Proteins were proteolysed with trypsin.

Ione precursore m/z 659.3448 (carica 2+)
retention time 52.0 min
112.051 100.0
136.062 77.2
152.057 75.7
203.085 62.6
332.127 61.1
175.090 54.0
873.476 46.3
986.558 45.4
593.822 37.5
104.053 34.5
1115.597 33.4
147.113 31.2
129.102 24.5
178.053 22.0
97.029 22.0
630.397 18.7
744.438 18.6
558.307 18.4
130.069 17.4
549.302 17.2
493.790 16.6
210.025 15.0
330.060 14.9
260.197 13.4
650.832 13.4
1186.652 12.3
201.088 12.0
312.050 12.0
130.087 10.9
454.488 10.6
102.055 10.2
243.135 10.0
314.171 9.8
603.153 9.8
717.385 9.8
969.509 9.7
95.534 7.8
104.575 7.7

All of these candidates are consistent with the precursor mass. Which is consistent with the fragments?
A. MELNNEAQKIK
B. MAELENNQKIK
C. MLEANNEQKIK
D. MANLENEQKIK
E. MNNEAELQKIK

B (MAELENNQKIK). Matched b and y ions: 4 for A, 13 for B, 5 for C, 7 for D and 4 for E.

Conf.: 99%
Fragment ions: 147.113 y1+, 260.197 y2+, 630.397 y5+, 744.438 y6+, 873.476 y7+, 986.558 y8+, 493.790 y8++, 1115.597 y9+, 558.307 y9++, 1186.652 y10+, 593.822 y10++, 203.085 b2+, 332.127 b3+, 129.102 y1-H2O+, 130.087 y1-NH3+, 549.302 y9-H2O++, 175.090 a2+, 650.832 p-NH3++, 201.088 internal AE, 243.135 internal EL, 314.171 internal AEL, 102.055 E immonium, 104.053 M immonium